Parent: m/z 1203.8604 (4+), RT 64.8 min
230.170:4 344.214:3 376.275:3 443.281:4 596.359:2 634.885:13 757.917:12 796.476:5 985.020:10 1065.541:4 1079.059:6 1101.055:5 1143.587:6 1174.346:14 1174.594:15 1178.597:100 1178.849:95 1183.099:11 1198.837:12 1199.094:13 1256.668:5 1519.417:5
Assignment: (tmt)-NVS(ph)TGSAENEEK(tmt)SEVQAIIESTPELDMDK(tmt)DLSGYK(tmt) with an M+2 precursor
Estimated confidence: doubtful
Alternatives: (tmt)-NVSTGS(ph)AENEEK(tmt)SEVQAIIESTPELDMDK(tmt)DLSGYK(tmt) with an M+2 precursor (doubtful); (tmt)-NVSTGSAENEEK(tmt)S(ph)EVQAIIESTPELDMDK(tmt)DLSGYK(tmt) with an M+2 precursor (doubtful); (tmt)-NVST(ph)GSAENEEK(tmt)SEVQAIIESTPELDMDK(tmt)DLSGYK(tmt) with an M+2 precursor (doubtful)
These differ only in where the modification sits.
Precursor neutral mass: 4811.412 Da (M+2 peak)
Fragment annotation (best match):
230.170 4 cleaved tag
344.214 3 b1
376.275 3 y1
443.281 4 b2
596.359 2 y3
634.885 13 y7(2+)
757.917 12 y9(2+)
796.476 5 y5
985.020 10 y13(2+)
1065.541 4 b16-98(2+)
1079.059 6 y15(2+)
1101.055 5 b17-98(2+)
1143.587 6 y16(2+)
1174.346 14 ?
1174.594 15 ?
1178.597 100 ?
1178.849 95 ?
1183.099 11 ?
1198.837 12 ?
1199.094 13 prec-17(4+)
1256.668 5 y18(2+)
1519.417 5 ?

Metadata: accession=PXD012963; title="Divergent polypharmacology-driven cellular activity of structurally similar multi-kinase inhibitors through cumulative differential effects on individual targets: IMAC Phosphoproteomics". Source species: Homo sapiens. Proteins were subjected to digestion with trypsin. These spectra were measured on Q Exactive.